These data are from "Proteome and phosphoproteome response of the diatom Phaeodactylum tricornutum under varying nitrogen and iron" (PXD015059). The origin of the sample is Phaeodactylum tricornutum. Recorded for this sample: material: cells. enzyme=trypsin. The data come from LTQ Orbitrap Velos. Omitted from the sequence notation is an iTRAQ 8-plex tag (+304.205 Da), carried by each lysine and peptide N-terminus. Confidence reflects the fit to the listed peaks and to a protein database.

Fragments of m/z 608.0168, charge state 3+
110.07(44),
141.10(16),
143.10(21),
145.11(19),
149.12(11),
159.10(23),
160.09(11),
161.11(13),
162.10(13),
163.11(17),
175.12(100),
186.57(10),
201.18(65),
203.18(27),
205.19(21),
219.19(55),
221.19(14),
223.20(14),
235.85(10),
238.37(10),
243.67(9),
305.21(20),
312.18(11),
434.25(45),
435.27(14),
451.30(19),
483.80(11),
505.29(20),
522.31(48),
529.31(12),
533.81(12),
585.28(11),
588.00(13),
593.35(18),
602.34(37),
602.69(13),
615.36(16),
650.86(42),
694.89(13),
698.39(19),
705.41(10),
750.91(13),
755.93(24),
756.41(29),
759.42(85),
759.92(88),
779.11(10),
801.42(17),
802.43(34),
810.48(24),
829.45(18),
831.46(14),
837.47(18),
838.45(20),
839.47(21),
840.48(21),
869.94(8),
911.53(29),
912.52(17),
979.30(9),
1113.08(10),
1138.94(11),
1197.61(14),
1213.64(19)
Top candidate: EAEKYAPLHR
Estimated probability: 99%
Theoretical neutral mass: 1821.0358 Da; Bond coverage: 7 of 9; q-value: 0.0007; Measured neutral mass: 1821.029 Da
Assignments:
- 110.07: imm(H)
- 175.12: y1
- 305.21: cleaved tag
- 312.18: y2
- 434.25: b1
- 505.29: b2
- 522.31: y4
- 533.81: b4 2+
- 593.35: y5
- 602.34: precursor-NH3 3+
- 615.36: b5 2+
- 650.86: b6 2+
- 694.89: y9 2+
- 755.93: b8 2+
- 756.41: y6